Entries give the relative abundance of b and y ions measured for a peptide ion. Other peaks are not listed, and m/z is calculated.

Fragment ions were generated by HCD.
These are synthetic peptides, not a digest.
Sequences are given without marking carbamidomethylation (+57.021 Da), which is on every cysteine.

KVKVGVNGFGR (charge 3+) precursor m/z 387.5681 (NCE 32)
805.4315=54% <y8>;
706.3631=56% <y7>;
649.3416=9% <y6>;
550.2732=90% <y5>;
516.8011=10% <y10 2+>;
512.3555=16% <b5>;
467.2669=23% <y9 2+>;
465.2820=7% <b9 2+>;
455.3340=18% <b4>;
436.2303=96% <y4>;
379.2088=24% <y3>;
356.2656=14% <b3>;
232.1404=49% <y2>;
228.1707=16% <b2>;
175.1190=100% <y1>

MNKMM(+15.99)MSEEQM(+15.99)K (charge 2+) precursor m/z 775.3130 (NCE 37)
1176.4403=32% <y9>;
767.3240=41% <y6>;
652.2615=30% <b5>;
505.2261=100% <b4>;
374.1856=54% <b3>;
294.1482=72% <y2>;
246.0907=68% <b2>;
147.1128=30% <y1>

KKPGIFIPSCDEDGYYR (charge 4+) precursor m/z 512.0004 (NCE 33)
1164.4263=1% <y9>;
1077.3942=2% <y8>;
968.5928=2% <b9>;
917.3635=16% <y7>;
802.3366=18% <y6>;
784.5080=36% <b7>;
772.8743=2% <b14 2+>;
686.8501=3% <b12 2+>;
673.2940=92% <y5>;
671.4239=18% <b6>;
631.2432=4% <y10 2+>;
622.3288=21% <b11 2+>;
564.8154=6% <b10 2+>;
558.2671=100% <y4>;
524.3555=10% <b5>;
501.2456=18% <y3>;
484.8000=17% <b9 2+>;
441.2840=11% <b8 2+>;
411.2714=1% <b4>;
392.7576=42% <b7 2+>;
354.2500=1% <b3>;
338.1823=49% <y2>;
337.1506=2% <y5 2+>;
336.2156=4% <b6 2+>;
323.5358=4% <b9 3+>;
294.5251=1% <b8 3+>;
279.6372=2% <y4 2+>;
257.1972=12% <b2>;
251.1264=3% <y3 2+>;
175.1190=21% <y1>;
129.1022=24% <b2 2+>

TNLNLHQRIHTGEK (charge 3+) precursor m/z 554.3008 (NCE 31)
1218.6702=1% <y10>;
1105.5861=2% <y9>;
977.5275=1% <b8>;
968.5272=4% <y8>;
840.4686=2% <y7>;
821.4265=1% <b7>;
780.4237=27% <y13 2+>;
757.8948=8% <b13 2+>;
723.4022=100% <y12 2+>;
693.3735=4% <b12 2+>;
693.3679=4% <b6>;
684.3675=3% <y6>;
666.8602=71% <y11 2+>;
664.8627=1% <b11 2+>;
614.3389=2% <b10 2+>;
609.8387=28% <y10 2+>;
571.2834=7% <y5>;
556.3090=2% <b5>;
553.2967=39% <y9 2+>;
489.2674=4% <b8 2+>;
484.7672=12% <y8 2+>;
443.2249=3% <b4>;
434.2245=14% <y4>;
420.7379=5% <y7 2+>;
347.1876=1% <b6 2+>;
333.1768=8% <y3>;
329.1819=7% <b3>;
286.1454=1% <y5 2+>;
276.1554=2% <y2>;
216.0979=65% <b2>;
147.1128=12% <y1>

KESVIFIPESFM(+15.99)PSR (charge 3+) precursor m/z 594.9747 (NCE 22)
1424.7130=1% <b12>;
1277.6776=1% <b11>;
1130.6093=1% <b10>;
1079.5190=1% <y9>;
1043.5771=1% <b9>;
966.4349=23% <y8>;
869.3822=3% <y7>;
817.4818=29% <b7>;
740.3396=6% <y6>;
712.8602=1% <b12 2+>;
704.3978=30% <b6>;
653.3076=3% <y5>;
639.3425=1% <b11 2+>;
613.7974=1% <y10 2+>;
565.8082=1% <b10 2+>;
557.3293=6% <b5>;
540.2631=4% <y9 2+>;
522.2922=1% <b9 2+>;
506.2391=3% <y4>;
483.7211=100% <y8 2+>;
457.7709=1% <b8 2+>;
444.2453=1% <b4>;
435.1947=1% <y7 2+>;
409.2445=3% <b7 2+>;
370.6734=2% <y6 2+>;
359.2037=6% <y3>;
352.7025=3% <b6 2+>;
345.1768=1% <b3>;
327.1574=1% <y5 2+>;
279.1683=1% <b5 2+>;
262.1510=1% <y2>;
258.1448=1% <b2>;
253.6232=1% <y4 2+>;
180.1055=1% <y3 2+>;
175.1190=1% <y1>

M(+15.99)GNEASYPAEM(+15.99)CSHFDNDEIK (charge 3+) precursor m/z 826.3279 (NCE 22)
1165.4705=2% <y20 2+>;
1136.9597=8% <y19 2+>;
1109.3933=5% <b19 2+>;
1079.9382=27% <y18 2+>;
1015.4169=53% <y17 2+>;
979.8984=69% <y16 2+>;
937.3720=6% <b9>;
936.3824=31% <y15 2+>;
854.8507=100% <y14 2+>;
806.3243=5% <y13 2+>;
770.8058=2% <y12 2+>;
769.2821=7% <b7>;
706.2845=2% <y11 2+>;
618.3093=3% <y5>;
606.2188=5% <b6>;
519.1868=14% <b5>;
448.1497=18% <b4>;
319.1071=11% <b3>;
260.1969=3% <y2>;
205.0641=11% <b2>;
147.1128=3% <y1>

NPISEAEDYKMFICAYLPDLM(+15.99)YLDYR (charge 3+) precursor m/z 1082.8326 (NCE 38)
1314.6399=3% <y10>;
1201.5558=22% <y9>;
1104.5031=3% <y8>;
1019.4316=5% <b9>;
989.4761=7% <y7>;
876.3920=5% <y6>;
856.3683=7% <b8>;
741.3414=3% <b7>;
729.3566=8% <y5>;
612.2988=6% <b6>;
601.2816=3% <y9 2+>;
566.2933=4% <y4>;
453.2092=5% <y3>;
412.2191=6% <b4>;
338.1823=100% <y2>;
325.1870=33% <b3>;
212.1030=13% <b2>;
175.1190=12% <y1>

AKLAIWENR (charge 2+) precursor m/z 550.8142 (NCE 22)
926.5094=1% <b8>;
901.4890=100% <y7>;
812.4665=9% <b7>;
788.4050=66% <y6>;
717.3679=42% <y5>;
683.4239=6% <b6>;
604.2838=64% <y4>;
515.2957=18% <y8 2+>;
497.3446=29% <b5>;
451.2481=3% <y7 2+>;
418.2045=12% <y3>;
384.2605=23% <b4>;
359.1876=1% <y5 2+>;
342.2156=1% <b6 2+>;
313.2234=24% <b3>;
289.1619=17% <y2>;
200.1394=65% <b2>;
175.1190=2% <y1>